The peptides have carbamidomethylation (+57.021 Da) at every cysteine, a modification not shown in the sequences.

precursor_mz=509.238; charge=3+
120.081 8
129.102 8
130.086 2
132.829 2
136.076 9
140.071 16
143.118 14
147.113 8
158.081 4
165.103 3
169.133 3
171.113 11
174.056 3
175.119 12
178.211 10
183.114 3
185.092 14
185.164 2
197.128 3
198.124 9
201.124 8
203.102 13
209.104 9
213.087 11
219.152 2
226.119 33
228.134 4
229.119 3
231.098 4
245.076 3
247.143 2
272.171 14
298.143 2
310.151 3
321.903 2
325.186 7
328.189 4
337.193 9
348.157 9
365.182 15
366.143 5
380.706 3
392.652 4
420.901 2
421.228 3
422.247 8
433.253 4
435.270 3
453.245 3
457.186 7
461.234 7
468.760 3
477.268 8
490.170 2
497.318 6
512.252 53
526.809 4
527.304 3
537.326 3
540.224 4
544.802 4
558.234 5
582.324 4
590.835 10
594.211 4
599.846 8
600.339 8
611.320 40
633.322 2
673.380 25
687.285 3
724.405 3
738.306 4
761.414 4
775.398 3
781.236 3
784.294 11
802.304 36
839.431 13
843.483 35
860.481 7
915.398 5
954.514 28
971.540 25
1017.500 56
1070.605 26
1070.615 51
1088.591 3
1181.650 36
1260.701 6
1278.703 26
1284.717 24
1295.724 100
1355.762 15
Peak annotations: y_1 +K 147.11; y_2 +W(+31.99) 365.18; y_3 +F 512.25; y_4 +V 611.32; y_5 +I 724.41; y_6 +D 839.43; b_2 +AH 209.10; b_3 +T 310.15; b_4 +M(+15.99) 457.19; b_5 +T 558.23; b_6 +E 687.29; b_7 +D 802.30; b_8 +I 915.40; y_1-H2O 129.10; y_1-NH3 130.09; y_2-NH3 348.16; b_5-H2O 540.22; b_7-CH4SO 738.31; b_7-H2O 784.29; b_7-H2O++ 392.65; internal-DIV 328.19; imm F 120.08
Putative peptide: AHTM(+15.99)TEDIVFW(+31.99)K (0.90)
Modifications: oxidation on M4 and dioxidation on W11 | Formula: C68H100N16O22S | Matched intensity: 24% | Observed mass: 1524.692 Da | Stretches of unproven order: A1-H2

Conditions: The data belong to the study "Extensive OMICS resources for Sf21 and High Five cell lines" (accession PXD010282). The study covers Spodoptera frugiperda and Trichoplusia ni. The sample: strain: High Five; material: cells; extract: tryptic peptides, high pH reversed-phase prefractionated; method: MaxQuant Andromeda peak list, HCD FTMS. Peptides were produced with trypsin as the protease. The software merged each recognised isotope cluster into one peak at charge 1.